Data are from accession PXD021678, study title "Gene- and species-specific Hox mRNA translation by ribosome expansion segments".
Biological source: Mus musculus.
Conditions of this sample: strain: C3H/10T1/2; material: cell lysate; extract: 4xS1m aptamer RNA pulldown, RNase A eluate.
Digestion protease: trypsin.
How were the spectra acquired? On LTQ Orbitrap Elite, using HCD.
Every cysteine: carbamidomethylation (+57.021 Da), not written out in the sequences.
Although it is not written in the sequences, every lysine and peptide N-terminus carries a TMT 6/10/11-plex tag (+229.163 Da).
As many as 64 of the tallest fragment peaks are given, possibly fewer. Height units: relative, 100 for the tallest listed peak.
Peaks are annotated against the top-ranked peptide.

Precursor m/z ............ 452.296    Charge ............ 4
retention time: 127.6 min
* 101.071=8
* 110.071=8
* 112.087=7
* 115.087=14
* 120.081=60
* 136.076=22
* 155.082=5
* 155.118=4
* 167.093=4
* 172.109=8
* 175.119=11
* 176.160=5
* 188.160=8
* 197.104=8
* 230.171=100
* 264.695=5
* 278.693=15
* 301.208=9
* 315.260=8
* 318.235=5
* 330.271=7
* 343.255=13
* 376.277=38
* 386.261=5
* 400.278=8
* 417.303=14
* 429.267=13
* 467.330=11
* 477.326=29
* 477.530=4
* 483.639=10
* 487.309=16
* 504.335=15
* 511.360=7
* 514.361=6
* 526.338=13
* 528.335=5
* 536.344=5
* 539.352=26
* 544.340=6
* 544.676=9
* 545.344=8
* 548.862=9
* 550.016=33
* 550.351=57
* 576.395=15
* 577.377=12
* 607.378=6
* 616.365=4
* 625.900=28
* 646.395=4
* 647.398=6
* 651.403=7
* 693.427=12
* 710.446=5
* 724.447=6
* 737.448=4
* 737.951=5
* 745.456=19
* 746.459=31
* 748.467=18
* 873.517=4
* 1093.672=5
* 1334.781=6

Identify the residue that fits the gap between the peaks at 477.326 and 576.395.
Observed difference: 99.069. Matching residue: valine (V). Residue mass: 99.068.

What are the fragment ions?
230.171 is whole tag | 376.277 is y1 | 477.326 is y2 | 625.900 is y7^2 | 539.352 is b3-17 | 136.076 is immonium Y | 576.395 is y3 | 278.693 is b3^2 | 343.255 is b1 | 577.377 is y6^2 | 693.427 is b5-17 | 467.330 is y4^2 | 548.862 is y5^2 | 400.278 is b2 | 315.260 is a1 | 112.087 is immonium R-17 | 607.378 is b7-17^2 | 873.517 is b6

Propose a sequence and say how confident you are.
IGRPGYKVTK (prob. 0.99)

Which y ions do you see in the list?
y1, y2, y3, y4, y5, y6 and y7.

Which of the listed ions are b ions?
b1, b2, b3 and b6.